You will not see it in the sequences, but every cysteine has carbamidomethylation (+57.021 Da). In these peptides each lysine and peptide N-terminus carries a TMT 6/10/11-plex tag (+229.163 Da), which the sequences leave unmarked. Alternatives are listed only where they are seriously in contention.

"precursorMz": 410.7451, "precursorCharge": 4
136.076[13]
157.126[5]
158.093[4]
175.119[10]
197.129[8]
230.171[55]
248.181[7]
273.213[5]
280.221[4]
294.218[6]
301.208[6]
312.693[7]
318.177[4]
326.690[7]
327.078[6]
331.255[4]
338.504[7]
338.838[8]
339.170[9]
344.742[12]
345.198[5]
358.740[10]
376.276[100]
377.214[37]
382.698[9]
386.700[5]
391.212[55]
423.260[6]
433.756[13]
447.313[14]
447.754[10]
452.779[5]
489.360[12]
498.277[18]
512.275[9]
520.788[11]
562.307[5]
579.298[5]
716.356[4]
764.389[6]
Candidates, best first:
  HREELEQLK | 0.99
Precursor mass error: +3.3 ppm | Bonds covered: 6 of 8 | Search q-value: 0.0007 | From protein: Deubiquitinase OTUD6B (Otud6b, Q8K2H2) | Protein positions: 63-71 | Taxon: Mus musculus | Precursor neutral mass: 1638.951 Da | Residues whose order the peaks leave open: H1-E3
Fragment matches:
- cleaved tag, 230.171
- b3-NH3^2+, 318.177
- b3^2+, 326.690
- y1, 376.276
- b4-NH3^2+, 382.698
- b4^2+, 391.212
- b5^2+, 447.754
- y2, 489.360
- b6^2+, 512.275
- b4-NH3, 764.389

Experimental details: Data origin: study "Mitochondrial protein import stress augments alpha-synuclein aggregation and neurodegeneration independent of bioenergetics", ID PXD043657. The biological source of the sample is Mus musculus. Conditions of this sample: material: spinal cord, Triton X-100 insoluble fraction; extract: 0.5% Triton X-100 insoluble fraction. Proteolysis was carried out with trypsin. Tandem mass spectra were obtained on Orbitrap Fusion Lumos.